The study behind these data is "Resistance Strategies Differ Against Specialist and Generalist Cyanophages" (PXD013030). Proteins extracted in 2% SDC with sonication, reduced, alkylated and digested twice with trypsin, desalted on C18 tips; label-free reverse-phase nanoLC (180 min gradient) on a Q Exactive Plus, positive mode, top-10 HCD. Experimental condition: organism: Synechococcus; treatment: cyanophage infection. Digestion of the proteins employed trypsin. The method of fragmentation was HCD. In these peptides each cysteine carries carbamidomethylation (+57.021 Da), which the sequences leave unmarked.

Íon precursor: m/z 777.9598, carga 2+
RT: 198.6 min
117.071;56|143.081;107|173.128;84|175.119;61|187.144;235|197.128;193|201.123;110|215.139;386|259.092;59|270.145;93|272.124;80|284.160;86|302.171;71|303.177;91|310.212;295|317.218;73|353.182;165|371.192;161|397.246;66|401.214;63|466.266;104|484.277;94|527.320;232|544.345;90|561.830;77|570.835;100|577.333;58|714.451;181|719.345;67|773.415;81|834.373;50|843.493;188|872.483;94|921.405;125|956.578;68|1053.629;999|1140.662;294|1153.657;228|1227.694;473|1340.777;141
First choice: ITISSPIEGLNLGLK
Match probability: 0.99
Precursor mass error: +1.4 ppm
Matched intensity: 74%
Backbone bonds with an ion: 9 of 14
Peptide ends: one end was not made by the enzyme
Residues whose order the peaks leave open: I1-T2, G9-L10, N11-L12, G13-K15
Fragment matches:
| m/z | ion |
|---|---|
| 173.128 | int. IS-CO |
| 187.144 | a2 |
| 197.128 | b2-H2O |
| 201.123 | int. IS |
| 215.139 | b2 |
| 272.124 | int. SSP |
| 284.160 | int. TIS-H2O |
| 302.171 | int. TIS |
| 310.212 | b3-H2O |
| 317.218 | y3 |
| 397.246 | b4-H2O |
| 484.277 | b5-H2O |
| 527.320 | y10 2+ |
| 544.345 | y5 |
| 561.830 | y11-H2O 2+ |
| 570.835 | y11 2+ |
| 714.451 | y7 |
| 843.493 | y8 |
| 956.578 | y9 |
| 1053.629 | y10 |
| 1140.662 | y11 |
| 1227.694 | y12 |
| 1340.777 | y13 |